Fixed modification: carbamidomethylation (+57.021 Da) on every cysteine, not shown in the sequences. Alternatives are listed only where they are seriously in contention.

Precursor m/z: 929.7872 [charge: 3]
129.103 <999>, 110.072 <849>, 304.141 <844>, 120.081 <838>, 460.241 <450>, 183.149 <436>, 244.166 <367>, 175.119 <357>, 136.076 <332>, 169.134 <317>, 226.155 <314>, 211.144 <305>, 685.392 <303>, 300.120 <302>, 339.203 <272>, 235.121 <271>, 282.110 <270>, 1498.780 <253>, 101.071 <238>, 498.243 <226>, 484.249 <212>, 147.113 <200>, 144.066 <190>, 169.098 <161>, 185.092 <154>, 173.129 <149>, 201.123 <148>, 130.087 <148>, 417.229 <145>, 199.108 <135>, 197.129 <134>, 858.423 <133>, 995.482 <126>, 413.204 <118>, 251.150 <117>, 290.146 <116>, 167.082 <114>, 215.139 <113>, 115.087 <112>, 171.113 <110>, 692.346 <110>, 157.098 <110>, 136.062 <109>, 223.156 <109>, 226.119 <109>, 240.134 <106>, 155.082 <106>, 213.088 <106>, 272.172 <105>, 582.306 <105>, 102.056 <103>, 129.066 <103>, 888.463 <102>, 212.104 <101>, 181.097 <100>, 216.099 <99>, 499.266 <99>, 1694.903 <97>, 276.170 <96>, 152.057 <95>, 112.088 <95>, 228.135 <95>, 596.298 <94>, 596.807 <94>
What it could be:
#1 S(ph)PHLAAQNGHPVPTSSAEQLPKPSEK | probable
PTMs: phosphorylation on S1; Chemical formula: C117H188N35O42P; Calculated monoisotopic mass: 2786.3389 Da; Mass error: +0.3 ppm; Cleavages seen: 5 of 25; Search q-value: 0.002; From protein: non-specific serine/threonine protein kinase (stk-5, Q7SBJ1); Position in protein: 33-58; Taxon: Neurospora crassa; Precursor neutral mass: 2786.340 Da
Fragment matches: {"101.071": "Imm-Q", "102.056": "Imm-E", "110.072": "Imm-H", "129.103": "y1-H2O", "130.087": "y1-NH3", "147.113": "y1", "167.082": "b2-H3PO4", "304.141": "b3-H3PO4", "339.203": "internal QLP", "417.229": "b4-H3PO4", "460.241": "y4", "498.243": "b10-H3PO4++", "685.392": "y6", "858.423": "b9-H3PO4", "995.482": "b10-H3PO4", "1498.780": "y14", "1694.903": "y16"}

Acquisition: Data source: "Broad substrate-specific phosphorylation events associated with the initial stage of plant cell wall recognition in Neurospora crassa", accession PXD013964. The biological source of the sample is Neurospora crassa. Sample details: strain: FGSC 2489; genotype: wild type; medium: Vogel's salts, pre-grown on 2% sucrose; treatment: cellobiose; dose: 0.5%; time: 2 minute; extract: IMAC phosphopeptide enrichment. The protease here was trypsin. Instrument of acquisition: Q Exactive.